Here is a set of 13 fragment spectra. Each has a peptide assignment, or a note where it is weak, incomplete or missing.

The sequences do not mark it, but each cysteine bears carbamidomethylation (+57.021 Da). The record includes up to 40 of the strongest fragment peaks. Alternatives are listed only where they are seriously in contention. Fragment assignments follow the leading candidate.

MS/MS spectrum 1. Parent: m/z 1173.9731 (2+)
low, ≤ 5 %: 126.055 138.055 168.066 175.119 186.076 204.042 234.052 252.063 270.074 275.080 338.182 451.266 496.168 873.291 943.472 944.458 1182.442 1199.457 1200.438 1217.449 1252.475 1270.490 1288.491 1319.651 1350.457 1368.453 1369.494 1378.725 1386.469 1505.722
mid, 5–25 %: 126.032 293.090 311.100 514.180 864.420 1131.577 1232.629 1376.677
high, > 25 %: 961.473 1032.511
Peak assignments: 175.119 is y1 +R, 338.182 is y2 +Y, 451.266 is y3 +I, 864.420 is y7, 961.473 is y8 +P, 1032.511 is y9 +A, 1131.577 is y10 +V, 1232.629 is y11 +T, 1319.651 is y12 +S, 1376.677 is y13 +G, 1505.722 is y14 +E, 1386.469 is b14, 873.291 is b9-H3PO4, 1217.449 is b13-H3PO4, 1288.491 is b14-H3PO4, 1368.453 is b14-H2O
Putative IDs:
1. ASGNDS(ph)DDEGSTVAPPSNDIYR | 0.80
2. AS(ph)GNDSDDEGSTVAPPSNDIYR | 0.15
The peaks do not settle the modification site.

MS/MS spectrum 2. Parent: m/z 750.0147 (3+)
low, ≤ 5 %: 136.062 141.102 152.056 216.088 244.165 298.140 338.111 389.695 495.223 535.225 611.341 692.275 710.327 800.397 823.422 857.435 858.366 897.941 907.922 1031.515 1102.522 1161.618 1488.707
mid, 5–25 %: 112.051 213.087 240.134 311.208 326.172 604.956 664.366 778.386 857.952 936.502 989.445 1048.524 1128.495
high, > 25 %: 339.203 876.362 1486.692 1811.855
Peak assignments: 244.165 is y2 +PK, 692.275 is y6, 876.362 is y8 +PS, 989.445 is y9 +L, 495.223 is y9^2, 1102.522 is y10 +L, 1486.692 is y14, 800.397 is y15^2 +I, 1811.855 is y17 +PD, 338.111 is b3 +LGS(ph), 778.386 is y8-H3PO4, 389.695 is y8-H3PO4^2, 857.435 is y17-H3PO4^2, 240.134 is b3-H3PO4, 339.203 is b4-H3PO4, 664.366 is b7-H3PO4, 1048.524 is b11-H3PO4, 1128.495 is b11-H2O, 1161.618 is b12-H3PO4, 213.087 is int PD, 298.140 is int PAE, 326.172 is int PDI, 611.341 is int PAESLL
Putative IDs:
1. LGS(ph)VPDIPAESLLPSSGHS(ph)PK | 0.80
2. LGS(ph)VPDIPAESLLPSS(ph)GHSPK | 0.10
The peaks do not settle the modification site.

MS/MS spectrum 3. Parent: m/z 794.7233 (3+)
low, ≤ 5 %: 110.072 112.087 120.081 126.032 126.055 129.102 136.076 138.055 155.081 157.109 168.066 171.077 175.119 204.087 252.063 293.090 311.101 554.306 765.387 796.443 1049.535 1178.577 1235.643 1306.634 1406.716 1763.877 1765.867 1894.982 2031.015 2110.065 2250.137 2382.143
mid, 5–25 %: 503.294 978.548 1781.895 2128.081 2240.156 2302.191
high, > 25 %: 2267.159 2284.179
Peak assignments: 175.119 is y1 +R, 503.294 is y4 +INT, 765.387 is y6 +FD, 1049.535 is y9 +GNL, 1178.577 is y10 +E, 1306.634 is y11 +Q, 796.443 is b7, 157.109 is y1-H2O, 2031.015 is y18-H3PO4, 2128.081 is y19-H3PO4, 978.548 is b9-H3PO4, 1235.643 is b11-H3PO4, 1406.716 is b13-H3PO4, 1781.895 is b16-H3PO4, 1894.982 is b17-H3PO4, 2110.065 is b19-H3PO4, 2382.143 is prec, 112.087 is Imm-R-NH3, 120.081 is Imm-F
Putative IDs:
1. RPPSTTRIS(ph)QEGNLFDINTR | 0.80
2. RPPS(ph)TTRISQEGNLFDINTR | 0.10
The peaks do not settle the modification site.

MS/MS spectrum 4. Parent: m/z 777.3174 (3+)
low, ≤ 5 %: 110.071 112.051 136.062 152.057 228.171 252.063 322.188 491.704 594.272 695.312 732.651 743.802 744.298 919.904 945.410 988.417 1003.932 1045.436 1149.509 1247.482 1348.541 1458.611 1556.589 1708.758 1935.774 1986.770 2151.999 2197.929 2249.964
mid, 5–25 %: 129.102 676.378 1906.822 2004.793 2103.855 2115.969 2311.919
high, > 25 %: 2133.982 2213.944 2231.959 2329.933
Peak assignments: 322.188 is y2 +FR, 676.378 is y5 +PEK, 1045.436 is y8 +SDS(ph), 1348.541 is y11 +TSD, 1935.774 is y16, 228.171 is b2 +KV, 491.704 is b8^2, 1149.509 is y10-H3PO4, 1708.758 is y15-H3PO4, 2004.793 is y17-H3PO4, 2103.855 is y18-H3PO4, 594.272 is b11-H3PO4^2, 1556.589 is b14-H3PO4, 2329.933 is prec, 110.071 is Imm-H
Putative IDs:
1. KVS(ph)EASYHTSDSDS(ph)PEKFR | 0.80
2. KVSEAS(ph)YHTSDSDS(ph)PEKFR | 0.15
The peaks do not settle the modification site.

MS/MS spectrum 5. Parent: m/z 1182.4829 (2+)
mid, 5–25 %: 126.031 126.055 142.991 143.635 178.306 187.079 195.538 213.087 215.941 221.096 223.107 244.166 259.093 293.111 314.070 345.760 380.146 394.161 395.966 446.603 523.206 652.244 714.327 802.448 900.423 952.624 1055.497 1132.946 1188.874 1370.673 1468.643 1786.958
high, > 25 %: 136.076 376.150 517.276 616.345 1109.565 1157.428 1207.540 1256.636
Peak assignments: 244.166 is y2 +PK, 714.327 is y6, 900.423 is y8 +SV, 1207.540 is y11 +GSY, 1468.643 is y13 +NF, 394.161 is b3 +(ac)-TSY, 523.206 is b4 +E, 652.244 is b5 +E, 1157.428 is b9, 517.276 is y5-H3PO4, 616.345 is y6-H3PO4, 802.448 is y8-H3PO4, 1109.565 is y11-H3PO4, 1256.636 is y12-H3PO4, 1370.673 is y13-H3PO4, 213.087 is b2-H2O, 376.150 is b3-H2O, 259.093 is int EE, 293.111 is int YE, 380.146 is int SYE, 136.076 is Imm-Y
Putative IDs:
1. (ac)-TSYEEDENFGSYSVVGS(ph)FPK | 0.99
Chemical formula: C102H143N22O41P; Bonds covered: 8 of 19; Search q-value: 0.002

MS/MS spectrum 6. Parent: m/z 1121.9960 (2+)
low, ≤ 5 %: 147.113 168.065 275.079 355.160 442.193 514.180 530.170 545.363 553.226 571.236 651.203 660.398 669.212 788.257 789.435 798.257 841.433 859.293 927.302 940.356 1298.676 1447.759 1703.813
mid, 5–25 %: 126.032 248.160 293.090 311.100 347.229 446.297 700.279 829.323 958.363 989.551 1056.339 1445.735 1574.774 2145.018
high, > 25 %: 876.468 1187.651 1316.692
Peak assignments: 147.113 is y1 +K, 248.160 is y2 +T, 347.229 is y3 +V, 446.297 is y4 +V, 545.363 is y5 +V, 660.398 is y6 +D, 789.435 is y7 +E, 876.468 is y8 +S, 989.551 is y9 +I, 1187.651 is y11 +PT, 1316.692 is y12 +E, 1445.735 is y13 +E, 1574.774 is y14 +E, 1703.813 is y15 +E, 669.212 is b6, 798.257 is b7 +E, 927.302 is b8 +E, 1056.339 is b9 +E, 1298.676 is y12-H2O, 355.160 is b4-H3PO4, 442.193 is b5-H3PO4, 571.236 is b6-H3PO4, 651.203 is b6-H2O, 700.279 is b7-H3PO4, 829.323 is b8-H3PO4, 958.363 is b9-H3PO4
Putative IDs:
1. AVDS(ph)SEEEEPTISEDVVVTK | 0.85
2. AVDSS(ph)EEEEPTISEDVVVTK | 0.10
The peaks do not settle the modification site.
Chemical formula: C90H148N21O43P; Bonds covered: 14 of 19; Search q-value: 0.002

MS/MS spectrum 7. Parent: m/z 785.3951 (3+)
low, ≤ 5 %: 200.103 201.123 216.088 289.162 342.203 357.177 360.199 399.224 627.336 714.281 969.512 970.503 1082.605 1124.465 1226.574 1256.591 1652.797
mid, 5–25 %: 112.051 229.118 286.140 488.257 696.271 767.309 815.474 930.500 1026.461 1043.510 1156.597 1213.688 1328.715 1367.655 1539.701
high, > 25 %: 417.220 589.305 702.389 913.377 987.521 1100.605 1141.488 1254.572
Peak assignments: 289.162 is y2 +NR, 360.199 is y3 +A, 417.220 is y4 +G, 488.257 is y5 +A, 589.305 is y6 +T, 702.389 is y7 +L, 815.474 is y8 +L, 930.500 is y9 +D, 987.521 is y10 +G, 1100.605 is y11 +I, 1213.688 is y12 +I, 1328.715 is y13 +D, 714.281 is b6, 913.377 is b8 +AQ, 1026.461 is b9 +I, 1141.488 is b10 +D, 1254.572 is b11 +I, 1367.655 is b12 +I, 1539.701 is b14 +GD, 1652.797 is b15 +L, 969.512 is y10-H2O, 970.503 is y10-NH3, 696.271 is b6-H2O, 767.309 is b7-H2O, 1043.510 is b10-H3PO4, 1124.465 is b10-NH3, 1156.597 is b11-H3PO4, 1226.574 is a11, 200.103 is int AQ, 201.123 is int ID-CO, 229.118 is int ID, 286.140 is int IGD, 342.203 is int IDI, 357.177 is int QID, 399.224 is int DIIG
Putative IDs:
1. RTS(ph)TSTAQIDIIGDLLTAGANR | 0.40
2. RTST(ph)STAQIDIIGDLLTAGANR | 0.20
3. RT(ph)STSTAQIDIIGDLLTAGANR | 0.20
4. RTSTS(ph)TAQIDIIGDLLTAGANR | 0.15
The peaks do not settle the modification site.

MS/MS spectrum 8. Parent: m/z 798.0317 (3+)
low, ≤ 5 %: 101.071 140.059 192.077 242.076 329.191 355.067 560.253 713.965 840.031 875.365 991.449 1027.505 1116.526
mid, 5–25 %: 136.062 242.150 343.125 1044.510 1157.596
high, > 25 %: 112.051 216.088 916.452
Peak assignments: 329.191 is y3 +GPR, 916.452 is y8, 1044.510 is y9 +Q, 1157.596 is y10 +I, 1027.505 is y9-NH3, 242.076 is b3-H2O, 343.125 is b4-H2O, 242.150 is int QI, 101.071 is Imm-Q
Putative IDs:
1. GDSTPSS(ph)PGQIQIQPEDFVGPR | 0.30
2. GDST(ph)PSSPGQIQIQPEDFVGPR | 0.10
3. GDS(ph)TPSSPGQIQIQPEDFVGPR | 0.10
4. GDSTPS(ph)SPGQIQIQPEDFVGPR | 0.05
5. something else | 0.45
The peaks do not settle the modification site.

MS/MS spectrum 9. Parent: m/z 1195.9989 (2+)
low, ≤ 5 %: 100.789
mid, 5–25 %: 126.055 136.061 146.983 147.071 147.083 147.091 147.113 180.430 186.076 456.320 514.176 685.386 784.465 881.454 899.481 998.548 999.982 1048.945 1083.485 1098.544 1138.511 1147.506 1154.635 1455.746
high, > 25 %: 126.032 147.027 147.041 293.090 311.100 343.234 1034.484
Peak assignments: 147.113 is y1 +K, 343.234 is y3 +PV, 456.320 is y4 +I, 685.386 is y6 +ND, 784.465 is y7 +V, 899.481 is y8 +D, 998.548 is y9 +V, 1154.635 is y11 +GV, 1455.746 is y14 +GDE
Putative IDs:
1. AGS(ph)PSGS(ph)MTGDEGVVDVNDIPVK | 0.40
2. AGS(ph)PS(ph)GSMTGDEGVVDVNDIPVK | 0.25
3. AGS(ph)PSGSMT(ph)GDEGVVDVNDIPVK | 0.10
4. AGSPS(ph)GS(ph)MTGDEGVVDVNDIPVK | 0.10
5. something else | 0.15
The peaks do not settle the modification site.

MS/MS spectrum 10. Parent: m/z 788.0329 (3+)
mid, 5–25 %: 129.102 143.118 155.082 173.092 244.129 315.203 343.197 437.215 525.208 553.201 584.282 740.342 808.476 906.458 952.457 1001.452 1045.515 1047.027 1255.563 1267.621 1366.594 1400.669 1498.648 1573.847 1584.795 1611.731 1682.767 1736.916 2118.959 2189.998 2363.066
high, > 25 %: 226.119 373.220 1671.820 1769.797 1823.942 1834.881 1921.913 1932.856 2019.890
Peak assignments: 373.220 is y3 +PTR, 906.458 is y7, 1255.563 is y10 +PAT(ph), 1498.648 is y12 +DQ, 1611.731 is y13 +L, 1682.767 is y14 +A, 1769.797 is y15 +S, 1932.856 is y16 +Y, 2019.890 is y17 +S, 2118.959 is y18 +V, 2189.998 is y19 +A, 173.092 is b2 +AT, 244.129 is b3 +A, 343.197 is b4 +V, 808.476 is y7-H3PO4, 1366.594 is y11-NH3, 1400.669 is y12-H3PO4, 1584.795 is y14-H3PO4, 1671.820 is y15-H3PO4, 1834.881 is y16-H3PO4, 1921.913 is y17-H3PO4, 1001.452 is y17-H2O^2, 155.082 is b2-H2O, 226.119 is b3-H2O, 315.203 is a4
Putative IDs:
1. ATAVSYSALDQPAT(ph)PVRT(ph)PTR | 0.98
Chemical formula: C95H158N28O38P2; Bonds covered: 11 of 20; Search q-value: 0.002

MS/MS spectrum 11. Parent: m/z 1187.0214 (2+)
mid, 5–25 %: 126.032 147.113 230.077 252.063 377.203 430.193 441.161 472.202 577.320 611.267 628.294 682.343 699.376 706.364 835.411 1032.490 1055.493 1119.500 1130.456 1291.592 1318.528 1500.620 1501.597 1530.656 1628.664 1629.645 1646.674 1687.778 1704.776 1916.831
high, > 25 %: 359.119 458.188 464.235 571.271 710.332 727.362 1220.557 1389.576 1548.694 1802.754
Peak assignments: 147.113 is y1 +K, 377.203 is y3 +TE, 464.235 is y4 +S, 577.320 is y5 +L, 706.364 is y6 +E, 835.411 is y7 +E, 1130.456 is y9 +S(ph)Q, 1389.576 is y12 +ATS, 1646.674 is y14 +EQ, 1802.754 is y16 +GV, 230.077 is b2 +DN, 359.119 is b3 +E, 458.188 is b4 +V, 571.271 is b5 +L, 628.294 is b6 +G, 727.362 is b7 +V, 1055.493 is b10 +EQA, 1032.490 is y9-H3PO4, 1220.557 is y11-H3PO4, 1291.592 is y12-H3PO4, 1500.620 is y13-NH3, 1548.694 is y14-H3PO4, 1628.664 is y14-H2O, 1629.645 is y14-NH3, 1704.776 is y16-H3PO4, 441.161 is b4-NH3, 611.267 is b6-NH3, 710.332 is b7-NH3, 430.193 is a4
Putative IDs:
1. DNEVLGVEQATSS(ph)QEELSTEK | 0.95
Chemical formula: C93H154N25O45P; Bonds covered: 15 of 20; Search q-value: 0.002

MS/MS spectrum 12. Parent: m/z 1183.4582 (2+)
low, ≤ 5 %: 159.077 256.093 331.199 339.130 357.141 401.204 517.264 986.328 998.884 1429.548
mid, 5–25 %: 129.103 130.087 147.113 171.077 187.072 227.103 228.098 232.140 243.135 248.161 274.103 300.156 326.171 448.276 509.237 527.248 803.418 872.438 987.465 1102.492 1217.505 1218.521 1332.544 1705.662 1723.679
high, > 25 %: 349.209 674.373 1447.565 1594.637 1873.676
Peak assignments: 147.113 is y1 +K, 248.161 is y2 +T, 349.209 is y3 +T, 448.276 is y4 +V, 674.373 is y6 +PE, 803.418 is y7 +E, 187.072 is b2 +GE, 274.103 is b3 +S, 129.103 is y1-H2O, 130.087 is y1-NH3, 331.199 is y3-H2O, 872.438 is y8-H3PO4, 987.465 is y9-H3PO4, 1102.492 is y10-H3PO4, 1332.544 is y12-H3PO4, 1447.565 is y13-H3PO4, 1594.637 is y14-H3PO4, 1723.679 is y15-H3PO4, 256.093 is b3-H2O, 357.141 is b4-H2O, 527.248 is b6-H2O, 159.077 is a2, 227.103 is int EP, 243.135 is int LE, 300.156 is int GLE, 326.171 is int PEV, 401.204 is int TGLE
Putative IDs:
1. GESTGLEFDDDDDS(ph)EPEVTTK | 0.99
Chemical formula: C93H141N22O48P; Bonds covered: 8 of 20

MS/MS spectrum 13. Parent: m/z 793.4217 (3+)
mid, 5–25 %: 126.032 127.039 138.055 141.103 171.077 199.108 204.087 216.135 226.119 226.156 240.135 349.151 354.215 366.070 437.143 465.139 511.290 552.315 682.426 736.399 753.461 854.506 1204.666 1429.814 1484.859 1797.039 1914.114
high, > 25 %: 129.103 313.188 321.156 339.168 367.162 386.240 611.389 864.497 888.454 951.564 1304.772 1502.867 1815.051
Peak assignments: 386.240 is y4, 611.389 is y6 +PK, 682.426 is y7 +A, 753.461 is y8 +A, 854.506 is y9 +T, 951.564 is y10 +P, 1304.772 is y14, 1502.867 is y16 +PT, 1815.051 is y19 +PSK, 1914.114 is y20 +V, 366.070 is b3 +(pyro)-QSS(ph), 465.139 is b4 +V, 129.103 is y1-H2O, 1484.859 is y16-H2O, 1797.039 is y19-H2O, 367.162 is b4-H3PO4, 171.077 is a2, 437.143 is a4, 199.108 is int PT, 216.135 is int SK, 226.119 is int PGA, 226.156 is int KP, 240.135 is int AAP, 313.188 is int PSK, 354.215 is int PGAK, 511.290 is int PSKPT, 552.315 is int PTPGAK
Putative IDs:
1. (pyro)-QSS(ph)VVPSKPTPGAKPTAAPKPAAK | 0.70
2. (pyro)-QS(ph)SVVPSKPTPGAKPTAAPKPAAK | 0.20
The peaks do not settle the modification site.

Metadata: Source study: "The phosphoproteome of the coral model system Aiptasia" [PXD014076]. Sample species: Exaiptasia diaphana. Urea lysis, FASP trypsin/Lys-C digestion, high pH reversed-phase fractionation, TiO2 phosphopeptide enrichment, nanoLC on C18 with Q Exactive HF (DDA) or Orbitrap Fusion Lumos (DIA). The sample was digested using trypsin. Peaks come from MaxQuant's processed lists, in which most multiply charged fragments are given as 1+.